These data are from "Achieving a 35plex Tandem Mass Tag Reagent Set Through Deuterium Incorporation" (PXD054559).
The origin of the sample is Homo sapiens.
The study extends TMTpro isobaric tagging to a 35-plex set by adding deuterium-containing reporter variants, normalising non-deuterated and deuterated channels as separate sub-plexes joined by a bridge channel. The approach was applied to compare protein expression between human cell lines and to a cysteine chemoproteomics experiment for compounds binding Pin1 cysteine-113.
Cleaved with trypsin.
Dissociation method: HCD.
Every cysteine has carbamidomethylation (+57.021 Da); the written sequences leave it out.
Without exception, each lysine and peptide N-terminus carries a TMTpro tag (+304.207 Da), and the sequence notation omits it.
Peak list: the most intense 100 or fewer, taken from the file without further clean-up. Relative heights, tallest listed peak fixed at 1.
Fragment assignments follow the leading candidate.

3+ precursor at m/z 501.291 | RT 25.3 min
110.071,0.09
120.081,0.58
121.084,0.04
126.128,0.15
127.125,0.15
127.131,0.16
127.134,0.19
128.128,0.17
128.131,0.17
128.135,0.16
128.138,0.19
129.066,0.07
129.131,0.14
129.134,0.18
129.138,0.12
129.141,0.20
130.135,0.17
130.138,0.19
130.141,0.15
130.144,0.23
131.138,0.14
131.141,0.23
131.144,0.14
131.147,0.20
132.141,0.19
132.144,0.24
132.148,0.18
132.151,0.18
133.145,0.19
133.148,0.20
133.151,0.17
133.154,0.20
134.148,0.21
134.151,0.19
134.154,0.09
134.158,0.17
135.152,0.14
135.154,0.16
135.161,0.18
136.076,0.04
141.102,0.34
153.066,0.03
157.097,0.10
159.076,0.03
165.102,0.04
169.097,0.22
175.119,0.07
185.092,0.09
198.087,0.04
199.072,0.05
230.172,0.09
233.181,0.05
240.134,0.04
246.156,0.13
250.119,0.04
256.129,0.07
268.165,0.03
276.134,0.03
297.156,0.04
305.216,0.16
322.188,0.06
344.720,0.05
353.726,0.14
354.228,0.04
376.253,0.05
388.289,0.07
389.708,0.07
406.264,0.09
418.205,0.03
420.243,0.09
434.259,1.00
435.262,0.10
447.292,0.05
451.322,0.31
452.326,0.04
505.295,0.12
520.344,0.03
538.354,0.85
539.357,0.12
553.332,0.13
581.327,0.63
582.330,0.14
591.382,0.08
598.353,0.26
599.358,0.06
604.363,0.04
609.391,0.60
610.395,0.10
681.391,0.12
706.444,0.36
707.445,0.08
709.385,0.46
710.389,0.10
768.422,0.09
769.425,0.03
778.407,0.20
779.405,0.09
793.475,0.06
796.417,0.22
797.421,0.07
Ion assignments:
451.322 → y1 +K
538.354 → y2 +S
609.391 → y3 +A
706.444 → y4 +P
353.726 → y4++
793.475 → y5 +S
434.259 → b1 +E
581.327 → b2 +F
709.385 → b3 +Q
796.417 → b4 +S
520.344 → y2-H2O
591.382 → y3-H2O
344.720 → y4-H2O++
778.407 → b4-H2O
406.264 → a1
553.332 → a2
681.391 → a3
768.422 → a4
141.102 → internal PA-CO
157.097 → internal SP-CO
159.076 → internal AS
169.097 → internal PA
185.092 → internal SP
256.129 → internal SPA
276.134 → internal FQ
120.081 → Imm-F
305.216 → tag ion
126.128 → tag reporter
127.125 → tag reporter
127.131 → tag reporter
127.134 → tag reporter
128.128 → tag reporter
128.131 → tag reporter
128.135 → tag reporter
128.138 → tag reporter
129.131 → tag reporter
129.134 → tag reporter
129.138 → tag reporter
129.141 → tag reporter
130.135 → tag reporter
130.138 → tag reporter
130.141 → tag reporter
130.144 → tag reporter
131.138 → tag reporter
131.141 → tag reporter
131.144 → tag reporter
131.147 → tag reporter
132.141 → tag reporter
132.144 → tag reporter
132.148 → tag reporter
132.151 → tag reporter
133.145 → tag reporter
133.148 → tag reporter
133.151 → tag reporter
133.154 → tag reporter
134.148 → tag reporter
134.151 → tag reporter
134.154 → tag reporter
134.158 → tag reporter
135.152 → tag reporter
135.154 → tag reporter
135.161 → tag reporter
121.084 → Imm-F iso1
354.228 → y4++ iso1
435.262 → b1 iso1
452.326 → y1 iso1
539.357 → y2 iso1
582.330 → b2 iso1
610.395 → y3 iso1
707.445 → y4 iso1
710.389 → b3 iso1
769.425 → a4 iso1
779.405 → b4-H2O iso1
797.421 → b4 iso1
Putative peptide: EFQSPASK
Certainty: 0.99
Formula: C55[13C]14H110N12[15N]4O20
Calculated mass: 1500.8433 Da
Share of listed intensity explained: 89%
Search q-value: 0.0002
Protein's organism: Homo sapiens
Measured neutral mass: 1500.851 Da